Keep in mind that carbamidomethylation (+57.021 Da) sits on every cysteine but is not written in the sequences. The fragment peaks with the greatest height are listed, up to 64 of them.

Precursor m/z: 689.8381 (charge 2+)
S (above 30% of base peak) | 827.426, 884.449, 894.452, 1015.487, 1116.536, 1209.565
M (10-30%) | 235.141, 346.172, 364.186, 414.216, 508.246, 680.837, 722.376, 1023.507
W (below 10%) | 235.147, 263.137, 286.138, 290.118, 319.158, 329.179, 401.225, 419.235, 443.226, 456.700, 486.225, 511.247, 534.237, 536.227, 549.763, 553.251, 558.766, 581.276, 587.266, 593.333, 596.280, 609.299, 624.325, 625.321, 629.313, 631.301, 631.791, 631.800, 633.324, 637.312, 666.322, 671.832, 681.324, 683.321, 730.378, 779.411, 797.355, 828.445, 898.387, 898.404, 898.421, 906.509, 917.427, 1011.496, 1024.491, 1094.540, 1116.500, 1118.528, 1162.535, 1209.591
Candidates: {"VYTMGPPREELS": "99%"}
Theoretical neutral mass: 1377.6599 Da
Precursor mass error: +1.3 ppm
Share of listed intensity explained: 58%
Backbone bonds with an ion: 7 of 11
Termini: one end was not made by the enzyme
Residues whose order the peaks leave open: V1-Y2, R8-L11
Assignments: 235.147 a2+, 263.137 b2+, 290.118 int(TMG), 346.172 b3-H2O+, 364.186 b3+, 414.216 y7++, 508.246 y9++, 534.237 b5-H2O+, 549.763 y10-H2O++, 558.766 y10++, 609.299 int(PPREE), 631.791 y11-NH3++, 633.324 y5+, 637.312 b11++, 680.837 precursor-H2O++, 681.324 precursor-NH3++, 730.378 y6+, 827.426 y7+, 884.449 y8+, 1015.487 y9+, 1116.536 y10+

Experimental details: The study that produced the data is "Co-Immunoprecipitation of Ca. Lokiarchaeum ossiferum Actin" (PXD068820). Source species: Candidatus Lokiarchaeum ossiferum. The peptides result from digestion with trypsin. The instrument was timsTOF HT.